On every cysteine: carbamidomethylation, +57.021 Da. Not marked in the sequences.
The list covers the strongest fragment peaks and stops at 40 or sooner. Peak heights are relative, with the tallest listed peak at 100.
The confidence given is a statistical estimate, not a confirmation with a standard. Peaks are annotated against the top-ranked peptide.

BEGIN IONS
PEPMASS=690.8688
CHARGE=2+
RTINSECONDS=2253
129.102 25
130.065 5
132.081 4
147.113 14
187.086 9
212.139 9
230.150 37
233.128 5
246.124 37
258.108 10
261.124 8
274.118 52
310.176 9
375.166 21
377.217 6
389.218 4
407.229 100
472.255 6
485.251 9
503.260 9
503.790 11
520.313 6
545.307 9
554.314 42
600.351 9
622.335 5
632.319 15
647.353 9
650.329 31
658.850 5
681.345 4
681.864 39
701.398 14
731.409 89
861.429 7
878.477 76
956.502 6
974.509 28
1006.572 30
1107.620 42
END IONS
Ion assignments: y1 +K = 147.113, y2 +Y = 310.176, y3 +P = 407.229, y4 +I = 520.313, y6 +PN = 731.409, y7 +F = 878.477, y8 +K = 1006.572, y8++ = 503.790, y9 +T = 1107.620, y9++ = 554.314, y10++ +W = 647.353, b2 +SW = 274.118, b3 +T = 375.166, b4 +K = 503.260, b5 +F = 650.329, b7 +PN = 861.429, b8 +I = 974.509, y1-H2O = 129.102, y3-H2O = 389.218, y9-H2O++ = 545.307, b4-H2O = 485.251, b5-H2O = 632.319, b8-H2O = 956.502, a2 = 246.124, a5 = 622.335, p-H2O++ = 681.864, int(TK-H2O) = 212.139, int(TK) = 230.150, int(PY-CO) = 233.128, int(PY) = 261.124, int(TKF) = 377.217, int(FPNI) = 472.255
Best match: SWTKFPNIPYK
Conf.: 0.99
Modified residues: none | Calculated monoisotopic mass: 1379.7238 Da | Mass error: -0.5 ppm | Backbone bonds with an ion: 9 of 10 | Precursor neutral mass: 1379.723 Da

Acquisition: Conditions of this sample: run type: standard. The data were collected using HCD fragmentation. No biological sample was used; the peptides were synthesised.